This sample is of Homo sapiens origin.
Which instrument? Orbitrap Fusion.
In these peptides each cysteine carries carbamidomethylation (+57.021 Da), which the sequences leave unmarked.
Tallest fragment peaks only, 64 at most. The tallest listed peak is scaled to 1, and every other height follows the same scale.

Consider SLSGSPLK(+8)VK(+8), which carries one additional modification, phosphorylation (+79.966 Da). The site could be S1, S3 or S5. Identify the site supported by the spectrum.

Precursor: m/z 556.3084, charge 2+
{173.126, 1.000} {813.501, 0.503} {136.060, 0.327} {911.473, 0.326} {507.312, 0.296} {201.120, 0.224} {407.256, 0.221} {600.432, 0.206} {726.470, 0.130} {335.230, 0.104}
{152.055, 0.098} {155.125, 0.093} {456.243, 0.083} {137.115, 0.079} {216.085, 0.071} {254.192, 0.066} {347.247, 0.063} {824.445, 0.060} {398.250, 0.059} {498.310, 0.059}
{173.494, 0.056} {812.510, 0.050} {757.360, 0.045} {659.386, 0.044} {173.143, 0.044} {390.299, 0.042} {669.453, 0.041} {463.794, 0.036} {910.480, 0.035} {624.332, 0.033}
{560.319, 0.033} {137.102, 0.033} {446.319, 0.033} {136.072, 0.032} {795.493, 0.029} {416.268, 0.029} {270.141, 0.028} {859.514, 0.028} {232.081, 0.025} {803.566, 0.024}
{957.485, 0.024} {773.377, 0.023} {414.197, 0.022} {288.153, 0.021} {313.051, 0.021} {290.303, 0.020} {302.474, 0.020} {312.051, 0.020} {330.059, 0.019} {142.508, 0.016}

Supporting ion data: b3 at 288.153 and y7 at 824.445. Fit: S5, not S3. Take b2 at 201.120, y8++ at 456.243 and y8 at 911.473: this evidence fits S5 and not S1. The site is S5, and the peptide is written SLSGS(ph)PLK(+8)VK(+8).

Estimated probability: 0.99
Fragment matches: 137.12 (y1-H2O) | 155.13 (y1) | 173.13 (a2) | 201.12 (b2) | 254.19 (y2) | 270.14 (b3-H2O) | 288.15 (b3) | 312.05 (SGS(ph) internal) | 335.23 (y6-H3PO4++) | 347.25 (PLK(+8) internal) | 390.30 (y3) | 407.26 (y8-H3PO4++) | 414.20 (b5-H3PO4) | 446.32 (PLK(+8)V internal) | 456.24 (y8++) | 463.79 (y9-H3PO4++) | 507.31 (parent-H3PO4++) | 600.43 (y5) | 624.33 (b7-H3PO4) | 669.45 (y6-H3PO4) | 726.47 (y7-H3PO4) | 813.50 (y8-H3PO4) | 824.45 (y7) | 911.47 (y8) | 957.49 (b9)